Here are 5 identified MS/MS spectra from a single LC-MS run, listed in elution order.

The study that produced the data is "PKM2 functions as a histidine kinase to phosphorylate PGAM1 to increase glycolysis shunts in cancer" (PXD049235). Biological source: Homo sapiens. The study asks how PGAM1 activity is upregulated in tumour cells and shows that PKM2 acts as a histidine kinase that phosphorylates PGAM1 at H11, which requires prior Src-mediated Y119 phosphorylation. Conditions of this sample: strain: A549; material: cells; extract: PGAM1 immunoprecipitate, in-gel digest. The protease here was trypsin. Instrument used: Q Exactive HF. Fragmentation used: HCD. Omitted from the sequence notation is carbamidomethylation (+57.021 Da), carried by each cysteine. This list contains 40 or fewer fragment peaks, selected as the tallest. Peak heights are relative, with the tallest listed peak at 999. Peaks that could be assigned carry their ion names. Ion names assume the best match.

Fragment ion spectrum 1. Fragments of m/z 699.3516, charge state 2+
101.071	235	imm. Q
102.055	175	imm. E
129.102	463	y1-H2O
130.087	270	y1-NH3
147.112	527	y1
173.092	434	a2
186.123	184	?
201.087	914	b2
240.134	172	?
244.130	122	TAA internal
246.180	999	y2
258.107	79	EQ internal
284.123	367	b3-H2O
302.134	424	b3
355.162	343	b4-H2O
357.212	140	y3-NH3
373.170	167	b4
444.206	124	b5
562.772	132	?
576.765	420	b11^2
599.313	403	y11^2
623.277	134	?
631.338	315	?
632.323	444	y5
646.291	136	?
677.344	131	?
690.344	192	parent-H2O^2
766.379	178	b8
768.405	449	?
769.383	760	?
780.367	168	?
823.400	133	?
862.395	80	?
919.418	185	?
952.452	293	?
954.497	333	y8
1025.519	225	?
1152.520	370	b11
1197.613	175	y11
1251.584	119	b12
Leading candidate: AETAAKHGEEQVK, good, 95% or AETAAKGHEEQVK, speculative, 5%

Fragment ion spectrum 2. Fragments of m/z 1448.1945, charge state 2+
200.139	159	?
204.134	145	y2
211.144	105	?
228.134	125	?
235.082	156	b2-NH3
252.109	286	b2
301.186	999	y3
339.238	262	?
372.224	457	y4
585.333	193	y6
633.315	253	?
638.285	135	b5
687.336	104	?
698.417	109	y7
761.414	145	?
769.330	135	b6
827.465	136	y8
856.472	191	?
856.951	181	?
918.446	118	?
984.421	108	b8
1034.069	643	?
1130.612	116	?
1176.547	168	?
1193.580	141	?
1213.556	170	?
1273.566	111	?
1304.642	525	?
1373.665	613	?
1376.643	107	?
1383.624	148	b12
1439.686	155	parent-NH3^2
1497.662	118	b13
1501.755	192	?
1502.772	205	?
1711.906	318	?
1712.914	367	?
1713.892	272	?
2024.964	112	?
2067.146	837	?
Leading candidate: NHKEEMSQLTGQNSGDVNVEINVAPGK, good, 90%

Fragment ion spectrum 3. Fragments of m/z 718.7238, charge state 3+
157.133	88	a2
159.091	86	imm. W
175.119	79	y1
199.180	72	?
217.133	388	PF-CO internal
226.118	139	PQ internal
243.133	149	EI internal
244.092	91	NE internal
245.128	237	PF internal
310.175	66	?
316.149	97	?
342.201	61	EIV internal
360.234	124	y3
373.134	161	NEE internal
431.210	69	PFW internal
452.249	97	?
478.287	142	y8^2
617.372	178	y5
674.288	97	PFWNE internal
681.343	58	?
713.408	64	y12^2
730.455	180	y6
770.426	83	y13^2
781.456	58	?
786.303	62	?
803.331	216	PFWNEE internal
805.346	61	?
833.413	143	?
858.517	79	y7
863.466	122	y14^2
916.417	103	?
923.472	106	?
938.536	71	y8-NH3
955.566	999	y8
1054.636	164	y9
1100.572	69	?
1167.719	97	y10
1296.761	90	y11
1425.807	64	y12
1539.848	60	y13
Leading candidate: ALPFWNEEIVPQIKEGKR, firm, 99%

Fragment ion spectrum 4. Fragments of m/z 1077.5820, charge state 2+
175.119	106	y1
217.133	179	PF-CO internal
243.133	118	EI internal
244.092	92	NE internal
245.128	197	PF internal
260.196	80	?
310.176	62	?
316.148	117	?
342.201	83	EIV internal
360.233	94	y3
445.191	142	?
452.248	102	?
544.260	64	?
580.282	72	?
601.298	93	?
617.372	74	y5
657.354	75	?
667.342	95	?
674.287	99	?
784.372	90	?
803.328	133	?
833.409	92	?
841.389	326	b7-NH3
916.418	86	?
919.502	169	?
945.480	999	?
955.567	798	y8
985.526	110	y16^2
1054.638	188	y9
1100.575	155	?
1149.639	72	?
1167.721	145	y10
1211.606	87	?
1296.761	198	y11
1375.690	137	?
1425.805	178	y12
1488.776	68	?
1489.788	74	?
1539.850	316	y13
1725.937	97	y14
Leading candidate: ALPFWNEEIVPQIKEGKR, firm, 99%

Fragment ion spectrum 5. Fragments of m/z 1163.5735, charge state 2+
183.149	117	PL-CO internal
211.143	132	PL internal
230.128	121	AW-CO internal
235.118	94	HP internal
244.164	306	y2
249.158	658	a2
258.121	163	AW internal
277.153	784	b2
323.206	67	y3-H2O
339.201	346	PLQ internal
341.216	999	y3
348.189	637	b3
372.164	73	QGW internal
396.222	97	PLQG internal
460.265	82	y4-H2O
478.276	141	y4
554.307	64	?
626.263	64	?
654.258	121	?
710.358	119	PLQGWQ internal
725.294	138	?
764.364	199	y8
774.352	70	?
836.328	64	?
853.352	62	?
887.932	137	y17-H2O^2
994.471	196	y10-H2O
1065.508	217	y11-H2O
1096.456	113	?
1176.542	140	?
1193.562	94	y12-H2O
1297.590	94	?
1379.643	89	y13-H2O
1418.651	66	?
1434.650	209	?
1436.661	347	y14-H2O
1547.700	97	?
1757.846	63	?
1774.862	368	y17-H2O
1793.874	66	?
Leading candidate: YIAWPLQGWQATFGGGDHPPK, good, 90%